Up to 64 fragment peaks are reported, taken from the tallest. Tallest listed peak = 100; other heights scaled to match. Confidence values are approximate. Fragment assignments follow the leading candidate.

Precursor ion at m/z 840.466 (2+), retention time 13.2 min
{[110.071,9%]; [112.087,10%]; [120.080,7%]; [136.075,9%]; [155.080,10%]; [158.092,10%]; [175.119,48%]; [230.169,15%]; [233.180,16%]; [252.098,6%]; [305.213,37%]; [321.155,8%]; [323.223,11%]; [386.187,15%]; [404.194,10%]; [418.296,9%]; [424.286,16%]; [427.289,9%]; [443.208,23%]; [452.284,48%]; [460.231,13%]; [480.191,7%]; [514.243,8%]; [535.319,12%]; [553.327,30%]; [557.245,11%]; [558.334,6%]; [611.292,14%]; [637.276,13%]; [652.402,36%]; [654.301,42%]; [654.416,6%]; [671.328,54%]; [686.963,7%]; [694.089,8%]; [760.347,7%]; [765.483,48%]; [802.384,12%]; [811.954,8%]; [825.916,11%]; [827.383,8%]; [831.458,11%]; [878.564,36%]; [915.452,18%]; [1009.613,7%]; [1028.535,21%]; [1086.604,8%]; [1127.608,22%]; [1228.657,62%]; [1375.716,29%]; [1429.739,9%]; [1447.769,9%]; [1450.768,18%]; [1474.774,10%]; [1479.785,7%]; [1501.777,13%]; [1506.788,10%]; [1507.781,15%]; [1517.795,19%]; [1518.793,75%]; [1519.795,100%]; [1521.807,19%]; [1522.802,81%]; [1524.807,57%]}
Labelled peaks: {"175.119": "y1", "460.231": "y4", "671.328": "y6", "802.384": "y7", "915.452": "y8", "1028.535": "y9", "1127.608": "y10", "1228.657": "y11", "452.284": "b1", "553.327": "b2", "652.402": "b3", "765.483": "b4", "878.564": "b5", "1009.613": "b6", "158.092": "y1-NH3", "386.187": "y3-NH3", "443.208": "y4-NH3", "557.245": "y5-NH3", "654.301": "y6-NH3", "535.319": "b2-H2O", "424.286": "a1", "831.458": "prec-H2O++", "155.080": "internal-GP", "427.289": "internal-TVLL", "112.087": "immonium R-NH3", "120.080": "immonium F", "305.213": "intact tag"}
Proposed peptide: [+304.2071]-FTVLLMPNGPMR
Estimated confidence: firm, 99%
PTMs: a TMTpro tag on the N-terminus | Molecular formula: C70[13C]7H127N17[15N]2O18S2 | Monoisotopic mass: 1678.9223 Da | Share of listed intensity explained: 50% | Bonds covered: 8 of 11 | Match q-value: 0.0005 | Species: Homo sapiens | Observed mass: 1678.917 Da

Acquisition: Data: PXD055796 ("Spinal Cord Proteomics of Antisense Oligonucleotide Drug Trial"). Derived from Homo sapiens. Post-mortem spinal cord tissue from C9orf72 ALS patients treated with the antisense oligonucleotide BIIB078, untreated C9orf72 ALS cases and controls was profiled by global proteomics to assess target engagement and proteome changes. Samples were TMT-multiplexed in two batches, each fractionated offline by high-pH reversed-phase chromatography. For digestion, trypsin was used. The instrument in this experiment was Orbitrap Astral; ions were fragmented by HCD.